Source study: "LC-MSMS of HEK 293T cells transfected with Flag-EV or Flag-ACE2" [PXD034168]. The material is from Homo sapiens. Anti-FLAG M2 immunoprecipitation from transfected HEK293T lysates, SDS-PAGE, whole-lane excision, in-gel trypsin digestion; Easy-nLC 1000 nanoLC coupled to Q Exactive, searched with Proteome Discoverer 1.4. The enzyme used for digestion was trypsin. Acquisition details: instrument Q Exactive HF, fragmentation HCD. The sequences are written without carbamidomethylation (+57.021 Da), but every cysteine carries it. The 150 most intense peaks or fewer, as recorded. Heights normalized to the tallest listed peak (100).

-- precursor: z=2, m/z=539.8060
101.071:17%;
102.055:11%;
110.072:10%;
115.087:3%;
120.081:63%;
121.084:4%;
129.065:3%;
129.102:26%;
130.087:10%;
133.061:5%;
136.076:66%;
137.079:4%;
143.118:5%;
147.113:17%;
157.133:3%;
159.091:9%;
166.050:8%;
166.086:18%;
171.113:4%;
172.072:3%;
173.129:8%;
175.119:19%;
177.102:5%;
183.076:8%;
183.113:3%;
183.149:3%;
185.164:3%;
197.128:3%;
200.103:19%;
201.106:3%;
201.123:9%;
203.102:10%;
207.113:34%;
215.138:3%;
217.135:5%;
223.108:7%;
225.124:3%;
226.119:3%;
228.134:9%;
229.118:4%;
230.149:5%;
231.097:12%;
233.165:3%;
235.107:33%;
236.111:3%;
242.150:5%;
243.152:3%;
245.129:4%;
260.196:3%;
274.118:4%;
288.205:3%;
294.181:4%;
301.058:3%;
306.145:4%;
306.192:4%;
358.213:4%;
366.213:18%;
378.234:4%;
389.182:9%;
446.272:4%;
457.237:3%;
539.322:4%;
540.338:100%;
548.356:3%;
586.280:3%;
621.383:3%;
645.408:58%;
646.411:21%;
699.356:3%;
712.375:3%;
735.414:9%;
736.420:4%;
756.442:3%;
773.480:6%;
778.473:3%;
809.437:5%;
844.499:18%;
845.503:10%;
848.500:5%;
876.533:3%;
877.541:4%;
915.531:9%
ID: YAAQPFLLR (0.99)
Modified residues: none
Formula: C52H79N13O12
Theoretical neutral mass: 1077.5971 Da
Error: +0.3 ppm
Matched intensity: 48%
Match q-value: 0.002
Peptide ends: one end was not made by the enzyme
Fragment matches: 175.119 = y(1) +R, 288.205 = y(2) +L, 548.356 = y(4) +FL, 645.408 = y(5) +P, 773.480 = y(6) +Q, 844.499 = y(7) +A, 915.531 = y(8) +A, 235.107 = b(2) +YA, 306.145 = b(3) +A, 756.442 = y(6)-NH3, 207.113 = a(2), 200.103 = AQ internal, 217.135 = PF-CO internal, 226.119 = QP internal, 245.129 = PF internal, 358.213 = PFL internal, 101.071 = immonium Q, 120.081 = immonium F, 136.076 = immonium Y, 121.084 = immonium F iso1, 137.079 = immonium Y iso1, 201.106 = AQ internal iso1, 236.111 = b(2) iso1, 646.411 = y(5) iso1, 845.503 = y(7) iso1